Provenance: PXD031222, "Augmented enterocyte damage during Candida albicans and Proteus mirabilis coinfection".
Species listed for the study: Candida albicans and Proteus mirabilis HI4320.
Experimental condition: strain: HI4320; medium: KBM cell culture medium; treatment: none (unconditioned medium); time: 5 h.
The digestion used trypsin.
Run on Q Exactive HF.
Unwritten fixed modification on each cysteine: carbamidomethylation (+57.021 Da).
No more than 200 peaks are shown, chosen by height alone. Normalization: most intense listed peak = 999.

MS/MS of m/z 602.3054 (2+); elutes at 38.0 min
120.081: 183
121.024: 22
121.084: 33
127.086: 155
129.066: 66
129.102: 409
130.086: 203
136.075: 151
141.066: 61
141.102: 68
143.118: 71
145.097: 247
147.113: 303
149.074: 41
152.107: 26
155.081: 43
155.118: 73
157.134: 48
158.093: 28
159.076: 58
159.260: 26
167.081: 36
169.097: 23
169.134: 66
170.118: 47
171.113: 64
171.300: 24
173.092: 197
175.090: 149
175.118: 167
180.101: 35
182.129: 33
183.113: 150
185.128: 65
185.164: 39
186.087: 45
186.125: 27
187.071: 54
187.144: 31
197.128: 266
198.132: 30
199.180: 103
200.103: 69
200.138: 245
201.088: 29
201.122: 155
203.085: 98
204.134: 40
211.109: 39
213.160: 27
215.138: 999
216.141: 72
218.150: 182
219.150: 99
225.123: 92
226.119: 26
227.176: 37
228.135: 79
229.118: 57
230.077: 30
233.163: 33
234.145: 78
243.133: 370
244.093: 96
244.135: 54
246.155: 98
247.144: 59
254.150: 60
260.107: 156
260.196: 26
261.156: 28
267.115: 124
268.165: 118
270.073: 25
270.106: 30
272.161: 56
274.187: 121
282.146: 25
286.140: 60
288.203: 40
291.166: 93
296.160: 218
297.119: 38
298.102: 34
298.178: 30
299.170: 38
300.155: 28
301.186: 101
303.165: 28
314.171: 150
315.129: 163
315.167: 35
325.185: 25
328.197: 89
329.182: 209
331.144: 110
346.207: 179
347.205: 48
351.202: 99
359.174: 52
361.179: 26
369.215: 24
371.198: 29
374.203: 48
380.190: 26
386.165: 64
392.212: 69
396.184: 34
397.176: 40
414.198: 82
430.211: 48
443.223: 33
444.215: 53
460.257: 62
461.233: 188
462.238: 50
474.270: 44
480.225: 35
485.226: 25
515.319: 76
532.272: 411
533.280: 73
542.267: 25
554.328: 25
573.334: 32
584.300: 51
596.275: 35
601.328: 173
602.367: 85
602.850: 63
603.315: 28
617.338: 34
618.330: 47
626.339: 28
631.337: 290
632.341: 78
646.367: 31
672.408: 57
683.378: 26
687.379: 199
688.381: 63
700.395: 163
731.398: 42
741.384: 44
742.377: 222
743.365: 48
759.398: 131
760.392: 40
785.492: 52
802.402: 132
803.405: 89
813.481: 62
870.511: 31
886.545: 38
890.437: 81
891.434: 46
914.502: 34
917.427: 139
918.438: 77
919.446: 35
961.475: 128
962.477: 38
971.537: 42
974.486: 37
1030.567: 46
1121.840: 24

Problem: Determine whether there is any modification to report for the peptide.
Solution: No.

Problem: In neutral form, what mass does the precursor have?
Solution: 1202.596 Da, the result of (m/z minus 1.00728) times 2.

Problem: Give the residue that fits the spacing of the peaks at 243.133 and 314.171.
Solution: Gap of 71.038 observed, consistent with residue mass 71.037 for alanine (A).

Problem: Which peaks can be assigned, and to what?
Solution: 147.113 y1 +K, 218.150 y2 +A, 346.207 y3 +Q, 461.233 y4 +D, 532.272 y5 +A, 631.337 y6 +V, 759.398 y7 +Q, 890.437 y8 +M, 961.475 y9 +A, 243.133 b2 +EL, 314.171 b3 +A, 129.102 y1-H2O, 130.086 y1-NH3, 200.138 y2-H2O, 201.122 y2-NH3, 328.197 y3-H2O, 329.182 y3-NH3, 443.223 y4-H2O, 741.384 y7-H2O, 742.377 y7-NH3, 371.198 y7-H2O++, 225.123 b2-H2O, 296.160 b3-H2O, 215.138 a2, 286.140 internal-VAD, 299.170 internal-QVA, 315.129 internal-ADQ, 331.144 internal-AMQ, 359.174 internal-MQV, 386.165 internal-ADQA, 414.198 internal-QVAD, 430.211 internal-AMQV, 216.141 a2 13C, 244.135 b2 13C, 462.238 y4 13C, 533.280 y5 13C, 632.341 y6 13C, 891.434 y8 13C, 962.477 y9 13C

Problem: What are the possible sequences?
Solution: ELAMQVADQAK 99%
Likely interfering peptide: TAIDDGGIGEVR, 2+, precursor 601.80. Ions: 173.092 b2, 175.118 y1, 274.187 y2, 573.334 y5, 687.379 y7, 802.402 y8, 917.427 y9